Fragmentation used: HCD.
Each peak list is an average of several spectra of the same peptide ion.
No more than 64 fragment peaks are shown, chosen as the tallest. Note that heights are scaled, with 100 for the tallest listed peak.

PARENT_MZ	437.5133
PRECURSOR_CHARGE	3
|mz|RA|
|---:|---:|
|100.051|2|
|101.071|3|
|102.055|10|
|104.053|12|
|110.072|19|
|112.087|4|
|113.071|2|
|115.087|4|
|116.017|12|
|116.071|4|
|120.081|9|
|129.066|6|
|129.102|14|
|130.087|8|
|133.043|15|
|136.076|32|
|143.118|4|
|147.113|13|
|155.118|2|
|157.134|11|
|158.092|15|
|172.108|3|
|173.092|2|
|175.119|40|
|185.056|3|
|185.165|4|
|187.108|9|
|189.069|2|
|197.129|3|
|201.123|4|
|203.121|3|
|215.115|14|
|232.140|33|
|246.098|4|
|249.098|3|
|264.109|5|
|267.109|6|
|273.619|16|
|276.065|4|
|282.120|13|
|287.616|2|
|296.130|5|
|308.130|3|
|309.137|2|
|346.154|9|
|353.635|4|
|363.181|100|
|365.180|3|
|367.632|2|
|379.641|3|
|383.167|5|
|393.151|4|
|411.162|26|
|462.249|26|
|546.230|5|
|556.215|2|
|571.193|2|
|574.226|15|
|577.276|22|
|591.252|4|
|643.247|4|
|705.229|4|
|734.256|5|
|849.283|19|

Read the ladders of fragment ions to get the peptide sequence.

Precursor (3+) at m/z 437.5133: neutral mass 1309.518 Da.

y series from the C-terminal end, starting value H2O + H+ (19.018):
y1 175.119: +156.101 = R
y2 232.140: +57.021 = G
y3 363.181: +131.041 = M
y4 462.249: +99.068 = V
y5 577.276: +115.027 = D
End of the y ladder to MH+: 733.25 = a gap that this step does not resolve

The b-ion series, read from the N-terminus, with a start of 1.007 (one proton):
b? 282.120: +281.113 = a gap that this step does not resolve
b? 411.162: +129.042 = E
b? 574.226: +163.064 = Y
b? 734.256: +160.030 = a gap consistent with C + G
b? 849.283: +115.027 = D

Sequence with mass gaps: (281.113 Da)EY(160.030 Da)DVMGR.

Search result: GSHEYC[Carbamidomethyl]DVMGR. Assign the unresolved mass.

281.113: GSH, 281.112 by calculation
160.030: C[Carbamidomethyl], 160.031 by calculation
The whole peptide comes to 1309.518 Da, against 1309.518 measured.

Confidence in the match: 0.99
Labelled peaks: E immonium = 102.055, M immonium = 104.053, H immonium = 110.072, R-NH3 immonium = 112.087, C(cam) immonium = 133.043, Y immonium = 136.076, y(1)-NH3 = 158.092, y(1) = 175.119, MG internal = 189.069, y(2)-NH3 = 215.115, y(2) = 232.140, HE-H2O internal = 249.098, b(3)-H2O = 264.109, HE internal = 267.109, C[Carbamidomethyl]D internal = 276.065, b(3) = 282.120, b(5)²⁺ = 287.616, y(3)-NH3 = 346.154, y(3) = 363.181, b(6)²⁺ = 367.632, a(4) = 383.167, b(4)-H2O = 393.151, b(4) = 411.162, y(4) = 462.249, a(5) = 546.230, b(5)-H2O = 556.215, b(5) = 574.226, y(5) = 577.276, b(6) = 734.256, b(7) = 849.283